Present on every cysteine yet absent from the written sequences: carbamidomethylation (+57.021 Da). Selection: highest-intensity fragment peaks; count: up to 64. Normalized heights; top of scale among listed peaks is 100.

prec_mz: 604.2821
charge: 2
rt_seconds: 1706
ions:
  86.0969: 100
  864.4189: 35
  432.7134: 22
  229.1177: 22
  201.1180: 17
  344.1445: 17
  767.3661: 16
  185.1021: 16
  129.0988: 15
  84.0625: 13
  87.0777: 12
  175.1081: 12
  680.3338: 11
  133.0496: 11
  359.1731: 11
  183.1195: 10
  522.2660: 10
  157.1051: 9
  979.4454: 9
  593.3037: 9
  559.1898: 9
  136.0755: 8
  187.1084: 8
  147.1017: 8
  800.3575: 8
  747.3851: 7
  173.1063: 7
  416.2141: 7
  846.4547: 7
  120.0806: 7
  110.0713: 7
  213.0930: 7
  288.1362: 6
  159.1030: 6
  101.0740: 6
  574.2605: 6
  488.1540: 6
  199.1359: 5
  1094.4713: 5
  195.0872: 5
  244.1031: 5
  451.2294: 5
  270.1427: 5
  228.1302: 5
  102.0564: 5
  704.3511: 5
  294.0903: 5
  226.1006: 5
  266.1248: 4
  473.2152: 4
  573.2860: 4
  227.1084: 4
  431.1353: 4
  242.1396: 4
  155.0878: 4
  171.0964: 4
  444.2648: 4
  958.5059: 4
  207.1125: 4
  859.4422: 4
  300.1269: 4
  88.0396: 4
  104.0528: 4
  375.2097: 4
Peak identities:
m/z 451.2294: y3+ +FER
m/z 522.2660: y4+ +A
m/z 593.3037: y5+ +A
m/z 680.3338: y6+ +S
m/z 767.3661: y7+ +S
m/z 864.4189: y8+ +P
m/z 432.7134: y8++
m/z 979.4454: y9+ +D
m/z 1094.4713: y10+ +D
m/z 229.1177: b2+ +LD
m/z 344.1445: b3+ +D
m/z 86.0969: L/I immonium
m/z 88.0396: D immonium
m/z 120.0806: F immonium
Putative peptide: LDDPSSAAFER (99%)
Formula: C51H78N14O20; Monoisotopic mass: 1206.5517 Da; Mass error: -1.7 ppm; Explained intensity: 44%; Bond coverage: 8 of 10; Observed mass: 1206.550 Da; Residues whose order the peaks leave open: F9-R11

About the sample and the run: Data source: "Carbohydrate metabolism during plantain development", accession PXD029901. Sample organism: Musa AAB Group. Lyophilized fruit pulp; phenol extraction with ammonium acetate precipitation; 20 µg protein trypsin digested, C18 spin column cleanup; Ultimate 3000 UPLC with Q Exactive Orbitrap; label-free quantification in Progenesis with Mascot search. Conditions of this sample: material: fruit pulp; extract: phenol extraction, ammonium acetate precipitation, tryptic digest. The digestion used trypsin. Analysis was carried out on Q Exactive.